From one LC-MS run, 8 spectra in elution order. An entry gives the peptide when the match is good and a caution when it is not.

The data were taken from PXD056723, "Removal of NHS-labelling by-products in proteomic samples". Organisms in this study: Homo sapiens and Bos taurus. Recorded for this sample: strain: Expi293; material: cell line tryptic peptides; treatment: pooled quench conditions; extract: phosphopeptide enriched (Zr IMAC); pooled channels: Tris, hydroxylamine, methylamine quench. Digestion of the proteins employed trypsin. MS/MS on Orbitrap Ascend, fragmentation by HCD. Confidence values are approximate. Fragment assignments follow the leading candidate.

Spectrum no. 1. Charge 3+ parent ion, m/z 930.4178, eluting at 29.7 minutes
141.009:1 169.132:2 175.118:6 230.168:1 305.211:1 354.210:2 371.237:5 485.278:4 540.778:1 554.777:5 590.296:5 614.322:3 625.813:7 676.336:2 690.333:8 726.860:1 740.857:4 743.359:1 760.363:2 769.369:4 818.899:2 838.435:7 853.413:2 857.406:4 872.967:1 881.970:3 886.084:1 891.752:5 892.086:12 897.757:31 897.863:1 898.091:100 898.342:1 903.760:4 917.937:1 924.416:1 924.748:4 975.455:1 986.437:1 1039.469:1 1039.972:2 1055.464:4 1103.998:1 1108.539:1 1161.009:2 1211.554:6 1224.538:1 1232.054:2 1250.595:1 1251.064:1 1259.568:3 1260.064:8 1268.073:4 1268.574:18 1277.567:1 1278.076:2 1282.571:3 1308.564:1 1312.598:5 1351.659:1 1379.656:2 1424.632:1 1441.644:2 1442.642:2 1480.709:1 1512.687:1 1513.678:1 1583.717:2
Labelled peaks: y1 +R (175.118), y3 +PV (371.237), y4 +N (485.278), y5 +E (614.322), y6 +E (743.359), y7 +N (857.406), y8 +E (986.437), b7 (1108.539), b7++ (554.777), b8++ +A (590.296), b9++ +A (625.813), b10 +E (1379.656), b10++ (690.333), b11 +T (1480.709), b11++ (740.857), b12++ +G (769.369), b13++ +V (818.899), y3-NH3 (354.210), y9-H3PO4 (1055.464), y11-H3PO4 (1211.554), y12-H3PO4 (1312.598), y13-H3PO4 (1441.644), y14-H3PO4 (1512.687), y15-H3PO4 (1583.717), b12-H2O++ (760.363), b14-H3PO4++ (853.413), b15-H3PO4++ (917.937), b17-H3PO4++ (1039.469), b18-H3PO4++ (1103.998), b19-H3PO4++ (1161.009), a10 (1351.659), precursor-H3PO4+++ (897.757), precursor-H2O+++ (924.416), precursor-NH3+++ (924.748), cleaved tag (305.211), b17-H3PO4++ M+1 (1039.972), y13-H3PO4 M+1 (1442.642), y14-H3PO4 M+1 (1513.678)
Matches: {"(+304.21)-SREQSSEAAETGVS(+79.97)ENEENPVR": 0.99}
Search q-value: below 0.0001
Precursor neutral mass: 2788.232 Da

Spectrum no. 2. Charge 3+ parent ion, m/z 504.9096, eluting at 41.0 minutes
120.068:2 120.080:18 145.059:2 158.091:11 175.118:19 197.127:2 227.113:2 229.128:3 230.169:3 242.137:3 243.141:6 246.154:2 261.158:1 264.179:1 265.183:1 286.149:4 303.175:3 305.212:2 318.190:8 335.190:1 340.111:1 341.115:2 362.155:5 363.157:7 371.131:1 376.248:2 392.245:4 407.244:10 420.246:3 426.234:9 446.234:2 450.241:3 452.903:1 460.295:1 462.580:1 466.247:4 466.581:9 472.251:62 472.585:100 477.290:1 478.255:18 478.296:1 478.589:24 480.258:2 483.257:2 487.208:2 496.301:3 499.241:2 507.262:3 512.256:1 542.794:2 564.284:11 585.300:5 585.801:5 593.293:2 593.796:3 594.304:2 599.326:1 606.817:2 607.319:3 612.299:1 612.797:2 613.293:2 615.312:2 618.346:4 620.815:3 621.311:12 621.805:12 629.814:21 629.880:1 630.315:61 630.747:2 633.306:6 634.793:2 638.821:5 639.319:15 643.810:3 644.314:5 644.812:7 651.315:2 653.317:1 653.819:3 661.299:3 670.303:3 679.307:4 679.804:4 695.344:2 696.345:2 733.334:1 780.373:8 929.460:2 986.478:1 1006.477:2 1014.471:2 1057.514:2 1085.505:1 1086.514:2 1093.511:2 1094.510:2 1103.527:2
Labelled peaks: y1 +R (175.118), y2 +A (246.154), y3 +G (303.175), y4 +F (450.241), y5 +G (507.262), y6 +G (564.284), b1 +(+304.21)-S (392.245), b3++ +SR (318.190), y1-NH3 (158.091), y2-NH3 (229.128), y3-NH3 (286.149), y7-H3PO4 (633.306), y8-H3PO4 (780.373), y10-H3PO4++ (512.256), b3-NH3 (618.346), b5-H3PO4++ (426.234), b7-H3PO4++ (483.257), b9-H3PO4++ (585.300), b10-H3PO4++ (620.815), b10-NH3++ (661.299), precursor-H3PO4+++ (472.251), imm F (120.080), cleaved tag (305.212), precursor-H3PO4+++ M+1 (472.585), b9-H3PO4++ M+1 (585.801)
Matches: {"(+304.21)-SSRFS(+79.97)GGFGAR": 0.98}
Precursor neutral mass: 1511.707 Da

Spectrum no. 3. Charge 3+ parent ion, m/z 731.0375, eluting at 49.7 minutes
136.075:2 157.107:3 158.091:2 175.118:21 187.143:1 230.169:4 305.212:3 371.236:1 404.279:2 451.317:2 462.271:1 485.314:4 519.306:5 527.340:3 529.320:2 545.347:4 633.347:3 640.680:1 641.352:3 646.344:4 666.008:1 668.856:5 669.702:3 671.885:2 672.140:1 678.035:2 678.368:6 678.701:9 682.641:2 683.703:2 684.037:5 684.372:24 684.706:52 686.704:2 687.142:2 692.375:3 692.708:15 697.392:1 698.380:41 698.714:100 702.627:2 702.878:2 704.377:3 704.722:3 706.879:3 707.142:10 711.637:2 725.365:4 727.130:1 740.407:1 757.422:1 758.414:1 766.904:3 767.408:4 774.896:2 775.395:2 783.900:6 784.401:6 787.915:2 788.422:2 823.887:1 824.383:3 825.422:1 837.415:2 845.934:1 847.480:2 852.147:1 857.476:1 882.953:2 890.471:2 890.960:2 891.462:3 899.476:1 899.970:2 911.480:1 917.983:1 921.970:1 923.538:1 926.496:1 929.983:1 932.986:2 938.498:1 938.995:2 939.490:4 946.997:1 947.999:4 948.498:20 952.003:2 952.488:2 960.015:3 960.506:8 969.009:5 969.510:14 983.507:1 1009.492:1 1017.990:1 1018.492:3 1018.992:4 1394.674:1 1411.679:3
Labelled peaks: y1 +R (175.118), y4 +TLR (545.347), y6 +PD (757.422), b1 +(+304.21)-V (404.279), b2 +D (519.306), b3 +N (633.347), b5 +LT (847.480), b11++ (823.887), y1-H2O (157.107), y1-NH3 (158.091), y4-H2O (527.340), y13-H3PO4++ (787.915), b9-H3PO4++ (668.856), b11-H3PO4++ (774.896), b12-H3PO4++ (825.422), b14-H3PO4++ (960.015), precursor-H3PO4+++ (698.380), precursor-NH3+++ (725.365), internal TLR (371.236), imm Y (136.075), cleaved tag (305.212), precursor-H3PO4+++ M+1 (698.714), b11-H3PO4++ M+1 (775.395), y13-H3PO4++ M+1 (788.422)
Matches: {"(+304.21)-VDNLTYRTS(+79.97)PDTLRR": 0.90, "(+304.21)-VDNLTYRT(+79.97)SPDTLRR": 0.05}
Localization is not certain.
Precursor neutral mass: 2190.091 Da

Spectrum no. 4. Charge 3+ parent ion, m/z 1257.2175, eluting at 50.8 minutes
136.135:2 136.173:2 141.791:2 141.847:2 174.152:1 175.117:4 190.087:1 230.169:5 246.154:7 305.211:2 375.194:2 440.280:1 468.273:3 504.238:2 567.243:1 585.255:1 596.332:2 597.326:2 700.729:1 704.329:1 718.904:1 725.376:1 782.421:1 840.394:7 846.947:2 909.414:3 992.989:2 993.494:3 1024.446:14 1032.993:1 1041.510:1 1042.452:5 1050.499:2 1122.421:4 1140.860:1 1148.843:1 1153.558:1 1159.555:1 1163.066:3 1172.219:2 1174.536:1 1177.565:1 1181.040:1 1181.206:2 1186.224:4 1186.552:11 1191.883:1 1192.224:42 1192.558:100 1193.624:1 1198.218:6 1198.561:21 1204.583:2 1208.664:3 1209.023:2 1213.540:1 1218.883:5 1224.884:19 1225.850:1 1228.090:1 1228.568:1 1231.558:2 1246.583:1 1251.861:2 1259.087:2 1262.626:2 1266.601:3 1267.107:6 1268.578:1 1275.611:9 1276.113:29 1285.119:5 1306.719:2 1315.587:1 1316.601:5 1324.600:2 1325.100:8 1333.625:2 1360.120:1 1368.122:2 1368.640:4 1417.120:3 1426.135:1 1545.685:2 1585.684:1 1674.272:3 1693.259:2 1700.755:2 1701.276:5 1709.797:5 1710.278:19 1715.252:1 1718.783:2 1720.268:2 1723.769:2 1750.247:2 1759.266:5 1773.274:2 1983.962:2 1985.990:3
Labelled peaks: y1 +R (175.117), y2 +A (246.154), y3 +E (375.194), y4 +E (504.238), y7 +QK(+304.21)E (1193.624), y7++ (597.326), y8 +L (1306.719), y13 (1983.962), y18++ (1324.600), b1 +(+304.21)-Y (468.273), b2 +Q (596.332), b3 +E (725.376), b4 +D (840.394), b6 +S(+79.97)D (1122.421), y18-H3PO4++ (1275.611), y18-H2O++ (1315.587), b5-H3PO4 (909.414), b6-H3PO4 (1024.446), a1 (440.280), cleaved tag (305.211)
Matches: {"(+304.21)-YQEDS(+79.97)DPERS(+79.97)DYEEQQLQK(+304.21)EEEAR": 0.90}
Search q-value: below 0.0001
Precursor neutral mass: 3768.631 Da

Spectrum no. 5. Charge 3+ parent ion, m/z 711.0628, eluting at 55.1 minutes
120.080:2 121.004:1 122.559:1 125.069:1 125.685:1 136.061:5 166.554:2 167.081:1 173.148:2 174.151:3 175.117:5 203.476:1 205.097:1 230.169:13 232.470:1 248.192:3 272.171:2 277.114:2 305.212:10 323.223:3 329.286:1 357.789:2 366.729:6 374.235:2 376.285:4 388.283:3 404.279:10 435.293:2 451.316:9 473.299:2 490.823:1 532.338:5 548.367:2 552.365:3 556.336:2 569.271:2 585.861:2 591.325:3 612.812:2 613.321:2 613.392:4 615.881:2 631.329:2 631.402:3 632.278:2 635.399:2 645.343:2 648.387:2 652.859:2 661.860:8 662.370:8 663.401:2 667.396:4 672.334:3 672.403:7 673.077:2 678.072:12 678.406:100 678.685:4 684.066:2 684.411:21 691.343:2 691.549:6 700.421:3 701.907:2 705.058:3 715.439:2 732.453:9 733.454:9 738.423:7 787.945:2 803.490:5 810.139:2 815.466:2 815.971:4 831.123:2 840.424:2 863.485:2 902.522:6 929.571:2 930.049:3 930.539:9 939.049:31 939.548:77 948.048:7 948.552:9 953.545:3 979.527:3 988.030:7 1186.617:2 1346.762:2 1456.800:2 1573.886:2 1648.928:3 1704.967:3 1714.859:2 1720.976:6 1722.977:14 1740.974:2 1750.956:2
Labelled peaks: y1 +K(+304.21) (451.316), y2 +T (552.365), y4 +GE (738.423), y5++ +K(+304.21) (585.861), y6++ +Y (667.396), b1 +(+304.21)-V (404.279), b2 +Q (532.338), b3 +V (631.402), y3-H2O (663.401), y7-H3PO4++ (701.907), y9-H3PO4++ (815.466), b3-H2O (613.392), b4-H3PO4 (700.421), b5-H3PO4 (863.485), b6-H3PO4++ (648.387), a1 (376.285), precursor-H3PO4+++ (678.406), precursor-H2O+++ (705.058), cleaved tag (305.212), y9-H3PO4++ M+1 (815.971)
Matches: {"(+304.21)-VQVS(+79.97)YK(+304.21)GETK(+304.21)": 0.99}
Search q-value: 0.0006
Precursor neutral mass: 2130.167 Da

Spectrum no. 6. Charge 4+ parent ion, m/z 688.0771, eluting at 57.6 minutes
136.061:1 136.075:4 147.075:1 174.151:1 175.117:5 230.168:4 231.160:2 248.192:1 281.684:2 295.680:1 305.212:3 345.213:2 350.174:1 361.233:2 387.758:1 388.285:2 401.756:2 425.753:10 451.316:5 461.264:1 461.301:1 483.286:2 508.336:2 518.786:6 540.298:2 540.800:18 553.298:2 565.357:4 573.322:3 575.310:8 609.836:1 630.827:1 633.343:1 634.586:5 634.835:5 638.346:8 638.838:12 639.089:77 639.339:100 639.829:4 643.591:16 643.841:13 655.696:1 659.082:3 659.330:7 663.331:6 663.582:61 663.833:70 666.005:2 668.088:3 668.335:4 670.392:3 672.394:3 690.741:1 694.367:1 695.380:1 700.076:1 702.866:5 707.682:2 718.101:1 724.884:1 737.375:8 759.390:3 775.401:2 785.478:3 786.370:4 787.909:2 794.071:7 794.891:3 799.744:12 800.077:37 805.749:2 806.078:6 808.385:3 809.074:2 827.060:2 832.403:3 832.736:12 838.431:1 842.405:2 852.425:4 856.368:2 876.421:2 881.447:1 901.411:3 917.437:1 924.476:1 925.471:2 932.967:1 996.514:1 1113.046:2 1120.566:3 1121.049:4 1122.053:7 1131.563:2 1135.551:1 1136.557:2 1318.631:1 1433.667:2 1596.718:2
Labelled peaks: y1 +K(+304.21) (451.316), y2 +G (508.336), y3 +G (565.357), y4++ +R (361.233), y5++ +E (425.753), y7++ +GE (518.786), b1++ +(+304.21)-R (231.160), b2++ +E (295.680), b3++ +V (345.213), b4++ +L (401.756), b5++ +Y (483.286), b6++ +D (540.800), y8-H3PO4++ (553.298), y9-H3PO4++ (609.836), y10-H3PO4++ (638.346), y11-H3PO4++ (702.866), y12-H3PO4++ (786.370), b2-NH3 (573.322), b3-NH3 (672.394), b4-NH3 (785.478), b7-H3PO4++ (575.310), b8-H3PO4++ (639.829), b9-H3PO4++ (668.335), b10-H3PO4++ (724.884), b11-H3PO4++ (808.385), b13-H3PO4++ (901.411), precursor-H3PO4++++ (663.582), imm Y (136.075), cleaved tag (305.212), precursor-H3PO4++++ M+1 (663.833)
Matches: {"(+304.21)-REVLYDS(+79.97)EGLS(+79.97)GEERGGK(+304.21)": 0.99}
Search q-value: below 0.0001
Precursor neutral mass: 2748.279 Da

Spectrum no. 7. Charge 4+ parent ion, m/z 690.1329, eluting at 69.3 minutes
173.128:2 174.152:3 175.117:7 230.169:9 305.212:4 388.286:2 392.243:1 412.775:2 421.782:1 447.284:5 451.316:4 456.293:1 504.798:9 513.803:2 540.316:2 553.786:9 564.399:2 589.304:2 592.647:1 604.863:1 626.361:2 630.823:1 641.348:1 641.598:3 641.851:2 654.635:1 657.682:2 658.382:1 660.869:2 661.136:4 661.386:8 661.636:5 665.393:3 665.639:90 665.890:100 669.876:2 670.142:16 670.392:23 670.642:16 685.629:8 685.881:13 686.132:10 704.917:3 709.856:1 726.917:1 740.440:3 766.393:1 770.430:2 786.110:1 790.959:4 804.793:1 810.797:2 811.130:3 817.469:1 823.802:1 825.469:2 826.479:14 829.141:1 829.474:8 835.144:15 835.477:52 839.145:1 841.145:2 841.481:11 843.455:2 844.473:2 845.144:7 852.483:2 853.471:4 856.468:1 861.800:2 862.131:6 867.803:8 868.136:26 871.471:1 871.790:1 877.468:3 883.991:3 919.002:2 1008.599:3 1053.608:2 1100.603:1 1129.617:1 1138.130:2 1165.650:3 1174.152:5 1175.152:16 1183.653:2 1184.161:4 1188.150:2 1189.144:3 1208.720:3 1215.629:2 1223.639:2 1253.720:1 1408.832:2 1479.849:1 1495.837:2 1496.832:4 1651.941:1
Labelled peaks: y1 +R (175.117), y6 (1008.599), y8 +SL (1208.720), y8++ (604.863), y10 +SI (1408.832), y10++ (704.917), y11++ +A (740.440), y12++ +T (790.959), y13 +A (1651.941), y13++ (826.479), y14++ +D (883.991), y16++ +K(+304.21)S(+79.97) (1183.653), b1 +(+304.21)-S (392.243), b2++ +K(+304.21) (412.775), b4++ +S(+79.97)D (553.786), b5++ +A (589.304), b16+++ (861.800), y13-H2O++ (817.469), b3-H3PO4++ (447.284), b4-H3PO4++ (504.798), b5-H3PO4++ (540.316), b6-H2O++ (630.823), b7-H3PO4++ (626.361), b8-H3PO4++ (669.876), b8-H2O++ (709.856), b9-H2O++ (766.393), precursor-H3PO4++++ (665.639), precursor-H2O++++ (685.629), precursor-NH3++++ (685.881), cleaved tag (305.212), precursor-H3PO4++++ M+1 (665.890), precursor-NH3++++ M+1 (686.132), b16+++ M+1 (862.131), y16++ M+1 (1184.161)
Matches: {"(+304.21)-SK(+304.21)S(+79.97)DATASISLSSNLK(+304.21)R": 0.95}
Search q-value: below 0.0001
Precursor neutral mass: 2756.502 Da

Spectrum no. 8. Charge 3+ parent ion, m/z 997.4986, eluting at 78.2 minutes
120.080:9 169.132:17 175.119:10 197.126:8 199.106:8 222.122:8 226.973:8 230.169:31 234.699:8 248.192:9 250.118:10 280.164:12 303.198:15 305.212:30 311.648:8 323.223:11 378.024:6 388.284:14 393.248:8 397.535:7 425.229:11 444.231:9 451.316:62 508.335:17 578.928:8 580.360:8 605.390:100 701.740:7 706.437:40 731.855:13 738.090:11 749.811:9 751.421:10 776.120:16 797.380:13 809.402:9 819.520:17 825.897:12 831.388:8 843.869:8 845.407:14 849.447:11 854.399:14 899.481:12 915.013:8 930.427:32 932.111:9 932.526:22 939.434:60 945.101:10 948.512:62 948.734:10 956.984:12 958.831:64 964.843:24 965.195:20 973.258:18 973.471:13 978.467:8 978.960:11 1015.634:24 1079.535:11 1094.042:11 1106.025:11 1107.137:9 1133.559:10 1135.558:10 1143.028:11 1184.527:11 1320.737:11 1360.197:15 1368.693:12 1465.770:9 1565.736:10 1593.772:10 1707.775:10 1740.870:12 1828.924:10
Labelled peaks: y1 +K(+304.21) (451.316), y2 +G (508.335), y3 +P (605.390), y3++ (303.198), y4 +T (706.437), y5 +L (819.520), y7 +PV (1015.634), b4 (849.447), b4++ (425.229), b6 +ET (1079.535), b10++ (731.855), b11 +M (1593.772), b11++ (797.380), b12++ +G (825.897), b13 +G (1707.775), b13++ (854.399), b18++ (1143.028), b13-H2O++ (845.407), b15-H3PO4++ (939.434), b18-H3PO4++ (1094.042), b19-H2O++ (1184.527), precursor-H3PO4+++ (964.843), cleaved tag (305.212)
Matches: {"(+304.21)-SRWDETPASQMGGST(+79.97)PVLTPGK(+304.21)": 0.75, "(+304.21)-SRWDETPASQMGGS(+79.97)TPVLTPGK(+304.21)": 0.20}
Localization is not certain.
Precursor neutral mass: 2989.474 Da